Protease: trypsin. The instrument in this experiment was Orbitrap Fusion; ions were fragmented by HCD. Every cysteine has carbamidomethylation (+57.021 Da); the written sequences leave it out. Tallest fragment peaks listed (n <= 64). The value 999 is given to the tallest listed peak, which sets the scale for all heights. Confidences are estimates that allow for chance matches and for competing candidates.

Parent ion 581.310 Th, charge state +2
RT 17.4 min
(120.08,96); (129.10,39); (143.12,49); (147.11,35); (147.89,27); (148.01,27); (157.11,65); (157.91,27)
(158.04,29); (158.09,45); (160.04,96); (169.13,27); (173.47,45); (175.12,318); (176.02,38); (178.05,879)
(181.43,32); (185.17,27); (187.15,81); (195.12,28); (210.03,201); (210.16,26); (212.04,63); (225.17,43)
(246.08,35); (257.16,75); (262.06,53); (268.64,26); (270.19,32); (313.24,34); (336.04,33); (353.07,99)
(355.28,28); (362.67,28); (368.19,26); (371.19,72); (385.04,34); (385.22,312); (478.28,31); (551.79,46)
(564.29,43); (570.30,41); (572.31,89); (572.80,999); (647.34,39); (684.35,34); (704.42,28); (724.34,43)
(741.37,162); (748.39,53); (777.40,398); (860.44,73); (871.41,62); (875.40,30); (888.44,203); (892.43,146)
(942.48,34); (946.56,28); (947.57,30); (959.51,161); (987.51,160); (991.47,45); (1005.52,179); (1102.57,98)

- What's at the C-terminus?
  Arginine [R].

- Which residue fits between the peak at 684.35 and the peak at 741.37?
  It works out to 57.02, which fits glycine (G) (residue mass 57.02).

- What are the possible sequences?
  RLDANNGFVR, probability 99%

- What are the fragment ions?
  y1 (175.12) | y4 (478.28) | y7 (777.40) | y8 (892.43) | y9 (1005.52) | b2 (270.19) | b3 (385.22) | b5 (570.30) | b6 (684.35) | b7 (741.37) | b7^2 (371.19) | b8 (888.44) | b9 (987.51) | y1-H2O (157.11) | y1-NH3 (158.09) | y2-NH3 (257.16) | y8-NH3 (875.40) | b3-NH3 (368.19) | b7-NH3 (724.34) | b7-NH3^2 (362.67) | b8-NH3 (871.41) | a8 (860.44) | a9 (959.51) | precursor-H2O^2 (572.31) | precursor-NH3^2 (572.80) | imm F (120.08)

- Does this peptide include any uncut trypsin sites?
  Missed cleavages: 1; C-terminal to R1.

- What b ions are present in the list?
  b2, b3, b5, b6, b7, b8 and b9.